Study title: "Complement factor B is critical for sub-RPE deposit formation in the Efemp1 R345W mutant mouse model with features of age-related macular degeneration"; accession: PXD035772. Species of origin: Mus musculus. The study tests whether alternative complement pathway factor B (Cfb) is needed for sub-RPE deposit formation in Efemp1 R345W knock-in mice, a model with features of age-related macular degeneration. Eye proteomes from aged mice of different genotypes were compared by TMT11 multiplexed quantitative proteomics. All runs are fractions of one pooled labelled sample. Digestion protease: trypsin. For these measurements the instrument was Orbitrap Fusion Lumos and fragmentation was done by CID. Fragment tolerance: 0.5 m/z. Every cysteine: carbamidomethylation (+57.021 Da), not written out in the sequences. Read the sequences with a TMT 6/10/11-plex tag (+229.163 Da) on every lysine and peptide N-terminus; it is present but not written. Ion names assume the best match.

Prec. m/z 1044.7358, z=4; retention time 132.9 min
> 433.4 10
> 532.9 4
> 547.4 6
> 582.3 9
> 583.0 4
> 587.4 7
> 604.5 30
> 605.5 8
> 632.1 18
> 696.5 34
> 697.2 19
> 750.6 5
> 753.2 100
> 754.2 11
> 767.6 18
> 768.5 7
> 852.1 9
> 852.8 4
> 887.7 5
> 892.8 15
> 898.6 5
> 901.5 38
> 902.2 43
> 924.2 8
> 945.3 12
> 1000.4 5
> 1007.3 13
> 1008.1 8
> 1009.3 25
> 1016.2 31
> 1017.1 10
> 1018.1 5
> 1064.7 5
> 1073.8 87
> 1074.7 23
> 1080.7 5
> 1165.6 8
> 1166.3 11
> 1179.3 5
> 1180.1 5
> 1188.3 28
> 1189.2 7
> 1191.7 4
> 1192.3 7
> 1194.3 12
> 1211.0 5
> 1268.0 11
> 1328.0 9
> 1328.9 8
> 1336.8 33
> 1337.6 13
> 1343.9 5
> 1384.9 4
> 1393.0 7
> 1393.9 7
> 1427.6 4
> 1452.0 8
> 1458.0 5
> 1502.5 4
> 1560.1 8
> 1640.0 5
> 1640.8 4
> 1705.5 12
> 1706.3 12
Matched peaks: y2 (433.4), y3 (547.4), y4 (604.5), y5 (767.6), y6 (898.6), y15++ (924.2), y17++ (1016.2), y18++ (1080.7), y20++ (1188.3), y23++ (1336.8), y24++ (1393.0), y25++ (1458.0), b8++ (532.9), b9++ (582.3), b10++ (632.1), b11++ (696.5), b12++ (753.2), b14++ (852.1), b15++ (901.5), b16++ (945.3), b17++ (1009.3), b18++ (1073.8), b20++ (1165.6), b21++ (1194.3), b24++ (1343.9), b27++ (1502.5), b29++ (1640.0), b30++ (1705.5), y17-H2O++ or y17-NH3++ (1007.3), y23-NH3++ or y23-H2O++ (1328.0), y5 13C (768.5)
Top candidate: RCSETGGSVVELPTVSQEPSGPSDSETDCMYGNGK - very high, 99%
Mods: only the fixed ones | Molecular formula: C165[13C]8H277N45[15N]2O66S3 | Theoretical neutral mass: 4174.9135 Da | Intensity explained: 67% | Protein: Plasminogen (Plg, P20918) | Position in protein: 453-487 | Organism: Mus musculus | Observed mass: 4174.914 Da